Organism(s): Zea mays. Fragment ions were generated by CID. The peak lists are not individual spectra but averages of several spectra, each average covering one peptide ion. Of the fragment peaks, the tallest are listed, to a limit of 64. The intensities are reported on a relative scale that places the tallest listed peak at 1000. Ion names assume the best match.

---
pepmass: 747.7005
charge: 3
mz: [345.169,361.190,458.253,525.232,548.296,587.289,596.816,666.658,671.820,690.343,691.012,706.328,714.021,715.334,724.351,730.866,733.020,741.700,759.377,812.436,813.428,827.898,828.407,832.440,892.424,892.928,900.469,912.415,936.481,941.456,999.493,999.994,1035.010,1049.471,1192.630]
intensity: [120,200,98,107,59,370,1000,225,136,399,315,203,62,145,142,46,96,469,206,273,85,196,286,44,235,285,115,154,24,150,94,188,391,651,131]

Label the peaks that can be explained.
[(345.169, "b(4)"), (361.190, "y(2)"), (458.253, "b(5)"), (525.232, "b(10)++"), (548.296, "y(9)++"), (587.289, "b(6)"), (596.816, "y(10)++"), (666.658, "y(17)+++"), (690.343, "y(18)+++"), (706.328, "b(7)-H2O"), (714.021, "y(19)+++"), (715.334, "b(14)++"), (724.351, "b(7)"), (730.866, "y(12)++"), (741.700, "prec-H2O+++"), (759.377, "y(13)++"), (812.436, "y(6)"), (813.428, "y(6) 13C"), (827.898, "b(16)++"), (828.407, "b(16)++ 13C"), (892.424, "y(15)++"), (892.928, "y(15)++ 13C"), (912.415, "b(9)"), (999.493, "y(17)++"), (999.994, "y(17)++ 13C"), (1035.010, "y(18)++"), (1049.471, "b(10)"), (1192.630, "y(10)")]

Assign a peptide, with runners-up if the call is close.
TAATLEHGMHPPN[Deamidated]APKPEWR
ID confidence: 99%